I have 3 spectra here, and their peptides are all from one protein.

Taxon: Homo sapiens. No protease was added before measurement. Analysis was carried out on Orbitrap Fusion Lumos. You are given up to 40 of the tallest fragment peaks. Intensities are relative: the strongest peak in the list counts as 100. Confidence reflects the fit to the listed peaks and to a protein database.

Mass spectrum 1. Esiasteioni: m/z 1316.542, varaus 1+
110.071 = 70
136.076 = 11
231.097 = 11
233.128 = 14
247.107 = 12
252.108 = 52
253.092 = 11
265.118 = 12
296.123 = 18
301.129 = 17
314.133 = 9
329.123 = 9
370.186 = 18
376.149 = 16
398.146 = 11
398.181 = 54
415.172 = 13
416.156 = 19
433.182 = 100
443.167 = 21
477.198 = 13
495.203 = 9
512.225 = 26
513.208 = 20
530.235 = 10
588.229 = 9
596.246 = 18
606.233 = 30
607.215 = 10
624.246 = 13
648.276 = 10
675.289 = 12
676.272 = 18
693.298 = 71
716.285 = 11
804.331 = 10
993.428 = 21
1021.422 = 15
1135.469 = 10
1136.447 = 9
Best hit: YTETEPYHNY (very strong)
Marked peaks:
110.071 = 70 [H immonium]
136.076 = 11 [Y immonium]
231.097 = 11 [int. TE]
233.128 = 14 [n/a]
247.107 = 12 [n/a]
252.108 = 52 [int. HN]
253.092 = 11 [n/a]
265.118 = 12 [b2]
296.123 = 18 [y2]
301.129 = 17 [int. YH]
314.133 = 9 [n/a]
329.123 = 9 [n/a]
370.186 = 18 [n/a]
376.149 = 16 [n/a]
398.146 = 11 [n/a]
398.181 = 54 [int. PYH]
415.172 = 13 [y3-H2O]
416.156 = 19 [n/a]
433.182 = 100 [y3]
443.167 = 21 [n/a]
477.198 = 13 [n/a]
495.203 = 9 [b4]
512.225 = 26 [int. PYHN]
513.208 = 20 [n/a]
530.235 = 10 [n/a]
588.229 = 9 [n/a]
596.246 = 18 [y4]
606.233 = 30 [b5-H2O]
607.215 = 10 [n/a]
624.246 = 13 [b5]
648.276 = 10 [n/a]
675.289 = 12 [n/a]
676.272 = 18 [y5-NH3]
693.298 = 71 [y5]
716.285 = 11 [n/a]
804.331 = 10 [y6-H2O]
993.428 = 21 [a8]
1021.422 = 15 [b8]
1135.469 = 10 [b9]
1136.447 = 9 [y9-NH3]

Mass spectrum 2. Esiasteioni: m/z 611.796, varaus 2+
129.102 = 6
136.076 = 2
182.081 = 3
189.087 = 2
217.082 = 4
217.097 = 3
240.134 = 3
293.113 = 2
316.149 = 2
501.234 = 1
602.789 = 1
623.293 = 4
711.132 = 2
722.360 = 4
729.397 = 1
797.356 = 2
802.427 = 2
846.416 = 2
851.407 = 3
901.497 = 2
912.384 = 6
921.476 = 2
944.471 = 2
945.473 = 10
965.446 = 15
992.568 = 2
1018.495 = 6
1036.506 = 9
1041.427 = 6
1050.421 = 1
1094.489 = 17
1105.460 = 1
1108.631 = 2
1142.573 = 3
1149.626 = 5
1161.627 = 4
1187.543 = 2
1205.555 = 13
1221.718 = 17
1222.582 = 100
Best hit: KENEVFRDW (very strong)
Marked peaks:
129.102 = 6 [n/a]
136.076 = 2 [n/a]
182.081 = 3 [n/a]
189.087 = 2 [n/a]
217.082 = 4 [n/a]
217.097 = 3 [n/a]
240.134 = 3 [b2-H2O]
293.113 = 2 [n/a]
316.149 = 2 [n/a]
501.234 = 1 [b4]
602.789 = 1 [parent-H2O^2+]
623.293 = 4 [y4]
711.132 = 2 [n/a]
722.360 = 4 [y5]
729.397 = 1 [n/a]
797.356 = 2 [n/a]
802.427 = 2 [n/a]
846.416 = 2 [n/a]
851.407 = 3 [y6]
901.497 = 2 [n/a]
912.384 = 6 [n/a]
921.476 = 2 [n/a]
944.471 = 2 [n/a]
945.473 = 10 [n/a]
965.446 = 15 [y7]
992.568 = 2 [n/a]
1018.495 = 6 [b8]
1036.506 = 9 [n/a]
1041.427 = 6 [n/a]
1050.421 = 1 [n/a]
1094.489 = 17 [y8]
1105.460 = 1 [n/a]
1108.631 = 2 [n/a]
1142.573 = 3 [n/a]
1149.626 = 5 [n/a]
1161.627 = 4 [n/a]
1187.543 = 2 [n/a]
1205.555 = 13 [n/a]
1221.718 = 17 [n/a]
1222.582 = 100 [parent]

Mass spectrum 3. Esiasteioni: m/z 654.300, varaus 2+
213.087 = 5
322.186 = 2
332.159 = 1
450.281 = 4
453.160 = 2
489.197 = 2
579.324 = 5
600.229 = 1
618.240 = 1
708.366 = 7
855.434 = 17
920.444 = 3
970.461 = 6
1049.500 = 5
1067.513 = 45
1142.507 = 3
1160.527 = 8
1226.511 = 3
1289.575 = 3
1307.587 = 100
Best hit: [Gln->pyro-Glu]-QEPDFEEKRF (very strong)
Marked peaks:
213.087 = 5 [a2]
322.186 = 2 [y2]
332.159 = 1 [n/a]
450.281 = 4 [y3]
453.160 = 2 [b4]
489.197 = 2 [int. EPDF]
579.324 = 5 [y4]
600.229 = 1 [b5]
618.240 = 1 [int. PDFEE]
708.366 = 7 [y5]
855.434 = 17 [y6]
920.444 = 3 [n/a]
970.461 = 6 [y7]
1049.500 = 5 [y8-H2O]
1067.513 = 45 [y8]
1142.507 = 3 [b9]
1160.527 = 8 [n/a]
1226.511 = 3 [n/a]
1289.575 = 3 [n/a]
1307.587 = 100 [parent]

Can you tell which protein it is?
Zinc finger CCCH domain-containing protein 18 (ZC3H18, Q86VM9).

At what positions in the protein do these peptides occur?
QEPDFEEKRF (321-330), KENEVFRDW (343-351), YTETEPYHNY (392-401).

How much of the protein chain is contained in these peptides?
29 out of 953 residues (3%).